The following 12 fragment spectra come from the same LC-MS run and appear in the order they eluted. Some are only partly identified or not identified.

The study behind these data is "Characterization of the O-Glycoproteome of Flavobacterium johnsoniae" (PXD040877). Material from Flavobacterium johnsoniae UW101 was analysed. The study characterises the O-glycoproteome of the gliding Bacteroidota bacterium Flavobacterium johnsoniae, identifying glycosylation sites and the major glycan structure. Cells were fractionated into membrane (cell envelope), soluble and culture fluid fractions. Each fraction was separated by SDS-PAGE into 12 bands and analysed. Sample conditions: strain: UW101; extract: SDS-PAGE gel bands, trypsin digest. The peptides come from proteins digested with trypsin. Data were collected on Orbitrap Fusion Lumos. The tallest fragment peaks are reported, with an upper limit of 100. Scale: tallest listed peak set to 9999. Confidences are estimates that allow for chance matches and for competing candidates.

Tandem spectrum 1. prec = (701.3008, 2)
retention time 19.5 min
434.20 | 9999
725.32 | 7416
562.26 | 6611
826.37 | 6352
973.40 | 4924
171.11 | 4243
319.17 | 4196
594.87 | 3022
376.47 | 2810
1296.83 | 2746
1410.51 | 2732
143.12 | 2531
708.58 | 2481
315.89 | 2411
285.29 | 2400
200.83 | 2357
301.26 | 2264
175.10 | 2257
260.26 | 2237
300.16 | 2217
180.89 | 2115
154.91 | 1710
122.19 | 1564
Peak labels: nothing assigned
Peptide candidates: no peptide assigned

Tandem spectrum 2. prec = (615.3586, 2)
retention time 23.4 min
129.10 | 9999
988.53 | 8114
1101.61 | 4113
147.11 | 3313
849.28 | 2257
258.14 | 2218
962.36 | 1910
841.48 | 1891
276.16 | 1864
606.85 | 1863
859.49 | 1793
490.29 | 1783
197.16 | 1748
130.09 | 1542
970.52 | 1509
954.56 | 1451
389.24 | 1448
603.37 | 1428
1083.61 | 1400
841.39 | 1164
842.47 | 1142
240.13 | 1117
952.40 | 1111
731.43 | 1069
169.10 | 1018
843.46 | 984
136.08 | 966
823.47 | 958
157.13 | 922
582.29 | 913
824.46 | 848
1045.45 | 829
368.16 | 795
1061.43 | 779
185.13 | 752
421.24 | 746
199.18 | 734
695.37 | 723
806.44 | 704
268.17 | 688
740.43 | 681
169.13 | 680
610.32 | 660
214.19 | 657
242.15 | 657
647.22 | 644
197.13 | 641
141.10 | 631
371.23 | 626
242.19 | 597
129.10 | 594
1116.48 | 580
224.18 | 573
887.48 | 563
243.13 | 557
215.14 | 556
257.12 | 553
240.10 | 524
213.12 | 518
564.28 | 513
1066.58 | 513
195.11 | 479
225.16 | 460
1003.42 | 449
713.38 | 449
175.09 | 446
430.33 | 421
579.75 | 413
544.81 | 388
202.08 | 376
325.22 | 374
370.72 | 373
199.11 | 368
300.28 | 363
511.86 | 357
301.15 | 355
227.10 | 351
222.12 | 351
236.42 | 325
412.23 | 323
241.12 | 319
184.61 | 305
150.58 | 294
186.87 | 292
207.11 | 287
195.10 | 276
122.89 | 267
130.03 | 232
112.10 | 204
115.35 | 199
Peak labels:
* 147.11 = y1 +K
* 887.48 = y8
* 988.53 = y9 +T
* 1101.61 = y10 +I
* 242.19 = b2 +KI
* 1083.61 = b10
* 129.10 = y1-H2O
* 130.09 = y1-NH3
* 970.52 = y9-H2O
* 224.18 = b2-H2O
* 225.16 = b2-NH3
* 325.22 = b3-H2O
* 1066.58 = b10-NH3
* 214.19 = a2
* 606.85 = precursor-NH3++
* 301.15 = internal-DKG
Peptide candidates:
* KITIPETDKGK, 0.55

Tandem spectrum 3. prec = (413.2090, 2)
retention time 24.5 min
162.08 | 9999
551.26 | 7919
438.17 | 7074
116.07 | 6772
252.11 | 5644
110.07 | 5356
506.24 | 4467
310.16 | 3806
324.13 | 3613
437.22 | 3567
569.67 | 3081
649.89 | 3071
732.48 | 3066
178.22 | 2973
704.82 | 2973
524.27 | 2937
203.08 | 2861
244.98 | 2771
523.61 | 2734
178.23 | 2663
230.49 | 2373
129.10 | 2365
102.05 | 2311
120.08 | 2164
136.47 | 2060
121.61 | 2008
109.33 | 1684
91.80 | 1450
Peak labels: nothing assigned
Peptide candidates: no peptide assigned

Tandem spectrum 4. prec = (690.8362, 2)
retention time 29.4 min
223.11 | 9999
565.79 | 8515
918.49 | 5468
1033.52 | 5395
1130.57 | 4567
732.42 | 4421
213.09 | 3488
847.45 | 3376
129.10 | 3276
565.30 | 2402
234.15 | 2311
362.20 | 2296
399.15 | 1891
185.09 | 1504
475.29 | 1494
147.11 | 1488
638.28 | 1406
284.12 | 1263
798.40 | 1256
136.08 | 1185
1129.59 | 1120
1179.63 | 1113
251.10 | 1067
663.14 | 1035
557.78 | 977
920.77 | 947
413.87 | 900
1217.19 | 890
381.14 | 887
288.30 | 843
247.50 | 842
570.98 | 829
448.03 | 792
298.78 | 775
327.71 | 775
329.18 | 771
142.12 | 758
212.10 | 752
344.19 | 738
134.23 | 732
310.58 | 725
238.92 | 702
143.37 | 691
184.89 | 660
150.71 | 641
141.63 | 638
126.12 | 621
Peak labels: nothing assigned
Peptide candidates: no confident match

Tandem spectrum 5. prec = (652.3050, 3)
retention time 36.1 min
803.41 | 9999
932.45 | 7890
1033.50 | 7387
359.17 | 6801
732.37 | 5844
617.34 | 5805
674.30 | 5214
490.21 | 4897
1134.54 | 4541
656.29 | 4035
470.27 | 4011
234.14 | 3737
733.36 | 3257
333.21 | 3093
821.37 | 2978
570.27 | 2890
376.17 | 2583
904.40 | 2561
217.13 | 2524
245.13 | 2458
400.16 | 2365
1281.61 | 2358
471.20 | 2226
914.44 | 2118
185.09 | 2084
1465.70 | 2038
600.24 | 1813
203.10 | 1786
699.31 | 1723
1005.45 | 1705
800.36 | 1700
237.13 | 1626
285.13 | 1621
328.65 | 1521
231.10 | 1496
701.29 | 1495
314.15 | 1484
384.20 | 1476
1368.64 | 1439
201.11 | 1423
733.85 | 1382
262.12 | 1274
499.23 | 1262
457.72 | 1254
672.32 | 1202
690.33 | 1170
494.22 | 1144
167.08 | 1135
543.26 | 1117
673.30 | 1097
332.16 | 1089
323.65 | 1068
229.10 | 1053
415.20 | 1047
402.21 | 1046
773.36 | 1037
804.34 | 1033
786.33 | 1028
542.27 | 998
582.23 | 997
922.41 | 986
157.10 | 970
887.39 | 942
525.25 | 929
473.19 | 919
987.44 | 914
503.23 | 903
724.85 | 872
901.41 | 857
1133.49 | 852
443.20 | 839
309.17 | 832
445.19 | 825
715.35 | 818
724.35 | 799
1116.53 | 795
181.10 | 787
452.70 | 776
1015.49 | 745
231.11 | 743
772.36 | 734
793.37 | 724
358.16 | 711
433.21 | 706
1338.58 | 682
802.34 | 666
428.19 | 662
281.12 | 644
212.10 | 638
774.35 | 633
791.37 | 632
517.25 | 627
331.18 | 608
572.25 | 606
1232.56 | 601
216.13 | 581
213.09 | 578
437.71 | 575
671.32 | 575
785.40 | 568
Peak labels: nothing assigned
Peptide candidates: not identified

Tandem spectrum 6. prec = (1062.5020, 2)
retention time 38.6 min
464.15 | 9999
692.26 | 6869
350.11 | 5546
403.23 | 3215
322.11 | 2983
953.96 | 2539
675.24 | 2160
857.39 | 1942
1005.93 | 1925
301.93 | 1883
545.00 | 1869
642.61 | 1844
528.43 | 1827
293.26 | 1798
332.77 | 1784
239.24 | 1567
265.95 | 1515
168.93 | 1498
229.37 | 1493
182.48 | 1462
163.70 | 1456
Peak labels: nothing assigned
Peptide candidates: no confident match

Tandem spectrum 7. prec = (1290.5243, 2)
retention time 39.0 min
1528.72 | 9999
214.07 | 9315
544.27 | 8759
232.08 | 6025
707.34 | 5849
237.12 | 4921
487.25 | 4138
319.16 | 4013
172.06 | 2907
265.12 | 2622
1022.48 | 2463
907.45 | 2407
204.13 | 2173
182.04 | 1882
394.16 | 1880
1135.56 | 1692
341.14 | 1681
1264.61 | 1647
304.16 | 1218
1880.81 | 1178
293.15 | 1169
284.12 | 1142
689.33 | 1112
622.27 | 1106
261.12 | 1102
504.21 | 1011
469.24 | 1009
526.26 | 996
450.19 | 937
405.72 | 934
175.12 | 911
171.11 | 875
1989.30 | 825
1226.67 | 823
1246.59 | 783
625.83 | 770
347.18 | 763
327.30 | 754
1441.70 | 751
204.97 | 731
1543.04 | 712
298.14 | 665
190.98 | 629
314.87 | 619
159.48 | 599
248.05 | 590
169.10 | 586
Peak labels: nothing assigned
Peptide candidates: not identified

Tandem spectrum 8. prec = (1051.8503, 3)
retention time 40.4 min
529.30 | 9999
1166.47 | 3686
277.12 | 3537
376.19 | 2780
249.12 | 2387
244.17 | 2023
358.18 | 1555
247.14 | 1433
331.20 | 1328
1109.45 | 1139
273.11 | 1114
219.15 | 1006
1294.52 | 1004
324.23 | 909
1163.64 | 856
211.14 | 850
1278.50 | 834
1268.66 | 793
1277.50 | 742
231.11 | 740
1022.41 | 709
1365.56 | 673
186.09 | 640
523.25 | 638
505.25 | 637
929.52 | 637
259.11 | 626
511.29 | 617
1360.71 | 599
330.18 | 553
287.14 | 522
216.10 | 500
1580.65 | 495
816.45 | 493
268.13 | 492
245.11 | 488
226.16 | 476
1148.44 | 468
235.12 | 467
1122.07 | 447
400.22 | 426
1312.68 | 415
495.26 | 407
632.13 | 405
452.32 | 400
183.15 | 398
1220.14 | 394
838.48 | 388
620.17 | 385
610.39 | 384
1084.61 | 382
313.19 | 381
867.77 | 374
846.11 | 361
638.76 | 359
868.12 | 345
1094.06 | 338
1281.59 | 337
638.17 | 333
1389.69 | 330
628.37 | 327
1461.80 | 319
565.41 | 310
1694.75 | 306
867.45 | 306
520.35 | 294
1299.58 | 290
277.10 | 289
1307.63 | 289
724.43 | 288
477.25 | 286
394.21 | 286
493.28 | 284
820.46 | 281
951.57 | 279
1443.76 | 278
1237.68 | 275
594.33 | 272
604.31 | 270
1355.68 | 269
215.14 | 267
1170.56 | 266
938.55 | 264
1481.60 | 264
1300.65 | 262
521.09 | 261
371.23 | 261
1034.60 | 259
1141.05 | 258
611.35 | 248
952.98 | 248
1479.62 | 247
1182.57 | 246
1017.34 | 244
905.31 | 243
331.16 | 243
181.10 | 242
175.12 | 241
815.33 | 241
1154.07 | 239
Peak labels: nothing assigned
Peptide candidates: none found

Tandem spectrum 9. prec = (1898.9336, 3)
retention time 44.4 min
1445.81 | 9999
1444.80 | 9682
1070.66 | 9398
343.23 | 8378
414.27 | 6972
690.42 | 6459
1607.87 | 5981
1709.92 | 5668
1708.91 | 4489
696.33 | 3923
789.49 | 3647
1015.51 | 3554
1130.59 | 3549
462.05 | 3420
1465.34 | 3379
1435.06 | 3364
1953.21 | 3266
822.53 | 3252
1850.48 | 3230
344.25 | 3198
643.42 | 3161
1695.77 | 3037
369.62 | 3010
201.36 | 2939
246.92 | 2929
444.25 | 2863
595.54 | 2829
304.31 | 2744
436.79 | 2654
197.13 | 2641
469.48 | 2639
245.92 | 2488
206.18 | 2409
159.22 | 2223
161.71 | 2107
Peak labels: nothing assigned
Peptide candidates: no confident match

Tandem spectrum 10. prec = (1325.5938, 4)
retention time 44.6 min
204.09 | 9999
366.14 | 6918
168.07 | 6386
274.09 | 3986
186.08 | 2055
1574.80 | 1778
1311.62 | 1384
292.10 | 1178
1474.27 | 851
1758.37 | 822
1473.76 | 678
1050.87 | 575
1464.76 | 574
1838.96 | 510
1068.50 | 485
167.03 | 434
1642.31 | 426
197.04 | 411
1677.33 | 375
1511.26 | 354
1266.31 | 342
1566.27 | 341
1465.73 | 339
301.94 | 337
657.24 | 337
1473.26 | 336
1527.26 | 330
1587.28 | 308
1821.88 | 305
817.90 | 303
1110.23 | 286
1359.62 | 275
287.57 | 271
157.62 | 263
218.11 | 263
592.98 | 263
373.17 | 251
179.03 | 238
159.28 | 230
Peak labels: nothing assigned
Peptide candidates: no peptide assigned

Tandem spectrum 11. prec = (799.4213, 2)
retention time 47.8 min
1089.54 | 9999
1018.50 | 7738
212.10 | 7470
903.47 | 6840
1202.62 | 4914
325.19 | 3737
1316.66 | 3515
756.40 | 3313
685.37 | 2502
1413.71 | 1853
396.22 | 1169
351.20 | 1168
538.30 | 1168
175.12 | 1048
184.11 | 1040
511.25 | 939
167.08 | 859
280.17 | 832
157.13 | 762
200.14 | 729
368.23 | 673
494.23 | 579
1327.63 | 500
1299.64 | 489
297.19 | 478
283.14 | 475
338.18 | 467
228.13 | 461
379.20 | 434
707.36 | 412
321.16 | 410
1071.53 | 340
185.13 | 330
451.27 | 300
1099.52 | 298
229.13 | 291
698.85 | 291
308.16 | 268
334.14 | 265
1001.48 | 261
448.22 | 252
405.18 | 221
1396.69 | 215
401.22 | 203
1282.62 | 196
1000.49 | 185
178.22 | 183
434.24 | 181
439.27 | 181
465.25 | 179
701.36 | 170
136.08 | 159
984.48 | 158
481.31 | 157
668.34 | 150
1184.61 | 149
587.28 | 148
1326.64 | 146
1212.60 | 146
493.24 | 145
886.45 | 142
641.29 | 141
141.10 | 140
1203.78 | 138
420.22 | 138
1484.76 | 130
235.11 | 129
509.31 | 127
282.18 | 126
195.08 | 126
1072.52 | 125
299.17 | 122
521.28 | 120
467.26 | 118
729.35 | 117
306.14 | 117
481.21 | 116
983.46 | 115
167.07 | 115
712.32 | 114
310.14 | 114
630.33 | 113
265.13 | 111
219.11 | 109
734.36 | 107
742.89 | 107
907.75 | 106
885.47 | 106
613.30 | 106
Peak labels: nothing assigned
Peptide candidates: not identified

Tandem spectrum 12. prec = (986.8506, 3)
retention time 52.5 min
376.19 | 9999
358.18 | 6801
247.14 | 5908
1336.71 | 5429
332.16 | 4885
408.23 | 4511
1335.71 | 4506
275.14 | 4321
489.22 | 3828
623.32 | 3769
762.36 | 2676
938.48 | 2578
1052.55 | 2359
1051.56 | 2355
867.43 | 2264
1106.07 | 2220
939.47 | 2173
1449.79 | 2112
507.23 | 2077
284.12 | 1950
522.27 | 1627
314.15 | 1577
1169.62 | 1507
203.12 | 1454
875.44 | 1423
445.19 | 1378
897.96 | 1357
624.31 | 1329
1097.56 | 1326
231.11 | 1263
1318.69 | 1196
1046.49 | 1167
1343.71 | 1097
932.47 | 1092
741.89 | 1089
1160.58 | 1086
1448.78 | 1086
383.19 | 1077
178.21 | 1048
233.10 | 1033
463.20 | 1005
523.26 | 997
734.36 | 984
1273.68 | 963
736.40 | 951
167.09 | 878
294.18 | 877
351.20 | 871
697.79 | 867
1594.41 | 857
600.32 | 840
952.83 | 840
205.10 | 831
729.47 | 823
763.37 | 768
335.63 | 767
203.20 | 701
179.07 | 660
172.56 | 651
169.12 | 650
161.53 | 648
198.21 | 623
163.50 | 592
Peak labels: nothing assigned
Peptide candidates: unassigned